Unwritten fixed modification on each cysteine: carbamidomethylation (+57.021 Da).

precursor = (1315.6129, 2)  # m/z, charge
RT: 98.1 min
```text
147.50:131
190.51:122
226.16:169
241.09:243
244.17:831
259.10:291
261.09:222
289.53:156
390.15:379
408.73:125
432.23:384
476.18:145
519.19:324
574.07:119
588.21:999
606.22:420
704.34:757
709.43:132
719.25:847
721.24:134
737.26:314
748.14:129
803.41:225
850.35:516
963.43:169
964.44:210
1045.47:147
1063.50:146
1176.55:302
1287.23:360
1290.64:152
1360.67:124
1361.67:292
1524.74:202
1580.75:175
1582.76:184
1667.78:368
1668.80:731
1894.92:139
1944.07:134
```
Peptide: [+43.0058]-SQMESMLISGYALNCVVGSQGMPK
Posterior probability: 90%
Modified residues: carbamylation on the N-terminus | Elemental formula: C109H180N30O37S4 | Calculated monoisotopic mass: 2629.2009 Da | Precursor error: +4.0 ppm | Intensity explained: 70% | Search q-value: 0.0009 | From protein: T-complex protein 1 subunit alpha (TCP1, P17987) | Location: 204-227 | Organism: Homo sapiens | Precursor neutral mass: 2629.211 Da | Residues whose order the peaks leave open: S1-Q2, G10-Y11, A12-L13, N14-V16, G18-Q20, G21-M22, P23-K24
Assignments: 244.17 (y2+), 432.23 (y4+), 704.34 (y7+), 803.41 (y8+), 1176.55 (y11+), 1360.67 (y13+), 1580.75 (y15+), 1667.78 (y16+), 259.10 (b2+), 390.15 (b3+), 519.19 (b4+), 606.22 (b5+), 737.26 (b6+), 850.35 (b7+), 963.43 (b8+), 226.16 (y2-H2O+), 1045.47 (y10-NH3+), 241.09 (b2-H2O+), 588.21 (b5-H2O+), 719.25 (b6-H2O+), 261.09 (int. ME), 476.18 (int. QMES)

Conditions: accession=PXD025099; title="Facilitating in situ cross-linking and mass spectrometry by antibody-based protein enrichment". Taxon: Homo sapiens. Experimental condition: treatment: no cross-linker; extract: anti-CCT antibody immunoprecipitation. Proteins were digested with trypsin. The spectra come from Q Exactive HF, and fragmentation was by HCD.